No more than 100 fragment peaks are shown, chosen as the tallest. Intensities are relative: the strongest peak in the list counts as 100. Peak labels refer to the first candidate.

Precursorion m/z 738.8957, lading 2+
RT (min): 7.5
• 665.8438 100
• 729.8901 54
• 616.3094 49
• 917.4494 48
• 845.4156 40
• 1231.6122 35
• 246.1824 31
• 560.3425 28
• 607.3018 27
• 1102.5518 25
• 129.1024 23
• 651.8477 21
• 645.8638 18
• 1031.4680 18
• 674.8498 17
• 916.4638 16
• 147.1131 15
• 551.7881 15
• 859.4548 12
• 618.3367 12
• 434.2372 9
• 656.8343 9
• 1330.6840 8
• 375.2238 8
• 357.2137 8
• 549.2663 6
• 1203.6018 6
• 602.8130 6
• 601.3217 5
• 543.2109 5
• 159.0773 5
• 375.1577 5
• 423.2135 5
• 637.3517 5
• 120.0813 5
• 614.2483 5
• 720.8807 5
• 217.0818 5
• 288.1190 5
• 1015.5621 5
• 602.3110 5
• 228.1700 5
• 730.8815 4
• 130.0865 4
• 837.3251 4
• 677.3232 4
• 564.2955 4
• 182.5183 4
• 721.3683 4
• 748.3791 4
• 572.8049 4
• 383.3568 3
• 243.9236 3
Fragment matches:
y1: 147.1131
y2: 246.1824
y3: 375.2238
y5: 560.3425
y8: 859.4548
y9: 1015.5621
y11 2+: 645.8638
b5: 618.3367
b8: 917.4494
b10 2+: 551.7881
b11: 1231.6122
b11 2+: 616.3094
b12: 1330.6840
b12 2+: 665.8438
y1-H2O: 129.1024
y1-NH3: 130.0865
y2-H2O: 228.1700
y3-H2O: 357.2137
y11-NH3 2+: 637.3517
b11-H2O 2+: 607.3018
b12-H2O 2+: 656.8343
a2: 159.0773
p-H2O 2+: 729.8901
imm(F): 120.0813
Sequence: GEFKRPSDGKEVK - high
Modified residues: none
Elemental formula: C64H105N19O21
Error: +2.4 ppm
Explained intensity: 68%
Cleavages seen: 7 of 12
Source protein: Putative adenylylsulfate reductase-associated electron transfer protein QmoB (SAMN02745219_03060, A0A1M6L585)
Neutral mass: 1475.777 Da

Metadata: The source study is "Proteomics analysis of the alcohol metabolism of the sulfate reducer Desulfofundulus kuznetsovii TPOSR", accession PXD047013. The biological source of the sample is Desulfofundulus sp. TPOSR. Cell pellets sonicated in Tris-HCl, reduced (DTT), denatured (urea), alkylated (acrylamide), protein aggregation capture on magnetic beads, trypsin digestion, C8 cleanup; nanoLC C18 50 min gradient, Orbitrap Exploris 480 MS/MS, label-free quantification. The sample: strain: TPOSR (DSM 110707); genome: GCF_011393055.1; material: cells; treatment: lactate (20 mM) as electron donor; time: mid-exponential phase. The sample was digested using trypsin. MS/MS on Orbitrap Exploris 480, fragmentation by HCD.